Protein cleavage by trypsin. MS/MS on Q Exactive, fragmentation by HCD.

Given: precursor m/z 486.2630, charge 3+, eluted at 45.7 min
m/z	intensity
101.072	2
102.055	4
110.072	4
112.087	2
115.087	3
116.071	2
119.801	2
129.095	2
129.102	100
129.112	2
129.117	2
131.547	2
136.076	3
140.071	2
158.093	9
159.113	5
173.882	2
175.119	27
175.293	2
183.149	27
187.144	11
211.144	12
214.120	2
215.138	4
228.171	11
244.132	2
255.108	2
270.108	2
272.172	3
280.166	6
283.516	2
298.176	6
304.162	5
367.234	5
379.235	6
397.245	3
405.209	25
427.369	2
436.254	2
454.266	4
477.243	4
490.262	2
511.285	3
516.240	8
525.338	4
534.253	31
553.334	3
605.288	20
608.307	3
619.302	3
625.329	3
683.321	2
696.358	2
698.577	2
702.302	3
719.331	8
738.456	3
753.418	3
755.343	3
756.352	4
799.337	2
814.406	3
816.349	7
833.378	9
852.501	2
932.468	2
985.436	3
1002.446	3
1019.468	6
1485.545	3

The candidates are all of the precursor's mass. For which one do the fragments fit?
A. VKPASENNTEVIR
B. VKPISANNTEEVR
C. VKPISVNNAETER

C; VKPISVNNAETER. A count of matched b and y ions gives 2 for A, 4 for B and 12 for C.

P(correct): 98%
Peak labels: 534.253 is y4 | 175.119 is y1 | 405.209 is y3 | 605.288 is y5 | 211.144 is b2-NH3 | 228.171 is b2 | 158.093 is y1-NH3 | 833.378 is y7 | 719.331 is y6 | 516.240 is y4-H2O | 816.349 is y7-NH3 | 280.166 is internal-PIS-H2O | 298.176 is internal-PIS | 1019.468 is y9 | 304.162 is y2 | 102.055 is Imm-E | 525.338 is b5 | 397.245 is internal-PISV | 625.329 is internal-PISVNN | 702.302 is y6-NH3 | 511.285 is internal-PISVN | 738.456 is b7 | 1002.446 is y9-NH3 | 852.501 is b8 | 129.112 is Imm-R | 214.120 is internal-VN | 112.087 is Imm-R-NH3